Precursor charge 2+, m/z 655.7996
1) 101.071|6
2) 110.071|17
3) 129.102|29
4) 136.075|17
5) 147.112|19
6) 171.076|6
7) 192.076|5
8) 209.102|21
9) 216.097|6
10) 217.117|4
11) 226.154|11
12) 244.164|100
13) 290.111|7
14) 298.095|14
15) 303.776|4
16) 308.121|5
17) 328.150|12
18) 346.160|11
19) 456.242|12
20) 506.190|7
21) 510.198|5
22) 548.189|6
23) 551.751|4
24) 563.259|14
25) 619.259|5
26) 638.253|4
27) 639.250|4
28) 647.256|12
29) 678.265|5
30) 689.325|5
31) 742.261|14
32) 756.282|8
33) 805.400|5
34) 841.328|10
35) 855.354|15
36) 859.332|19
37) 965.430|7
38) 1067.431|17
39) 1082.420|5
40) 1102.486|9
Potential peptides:
1. AHHC(+57.02)SYVPDPK (near certain)
Modified residues: carbamidomethylation on C4 | Formula: C57H83N17O17S | Mass error: -2.1 ppm | Matched intensity: 71% | Cleavages seen: 7 of 10 | Measured neutral mass: 1309.585 Da | Stretches of unproven order: A1-H2, S5-Y6, P8-D9
Annotation:
1) 101.071|6 (?)
2) 110.071|17 (imm(H))
3) 129.102|29 (y1-18)
4) 136.075|17 (imm(Y))
5) 147.112|19 (y1)
6) 171.076|6 (?)
7) 192.076|5 (?)
8) 209.102|21 (b2)
9) 216.097|6 (?)
10) 217.117|4 (?)
11) 226.154|11 (y2-18)
12) 244.164|100 (y2)
13) 290.111|7 (?)
14) 298.095|14 (internal-HC(+57.02))
15) 303.776|4 (?)
16) 308.121|5 (?)
17) 328.150|12 (b3-18)
18) 346.160|11 (b3)
19) 456.242|12 (y4)
20) 506.190|7 (b4)
21) 510.198|5 (internal-C(+57.02)SYV)
22) 548.189|6 (internal-HC(+57.02)SY)
23) 551.751|4 (y9(2+))
24) 563.259|14 (?)
25) 619.259|5 (?)
26) 638.253|4 (?)
27) 639.250|4 (?)
28) 647.256|12 (?)
29) 678.265|5 (?)
30) 689.325|5 (?)
31) 742.261|14 (?)
32) 756.282|8 (b6)
33) 805.400|5 (y7)
34) 841.328|10 (?)
35) 855.354|15 (b7)
36) 859.332|19 (?)
37) 965.430|7 (y8)
38) 1067.431|17 (b9)
39) 1082.420|5 (?)
40) 1102.486|9 (y9)

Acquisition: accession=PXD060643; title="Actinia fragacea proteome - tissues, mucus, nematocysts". The biological material was derived from Actinia fragacea. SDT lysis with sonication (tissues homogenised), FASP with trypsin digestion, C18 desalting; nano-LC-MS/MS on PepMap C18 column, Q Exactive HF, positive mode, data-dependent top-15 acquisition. Protease for the digest: trypsin. The mass spectrometer used was Q Exactive HF, with HCD as the fragmentation method.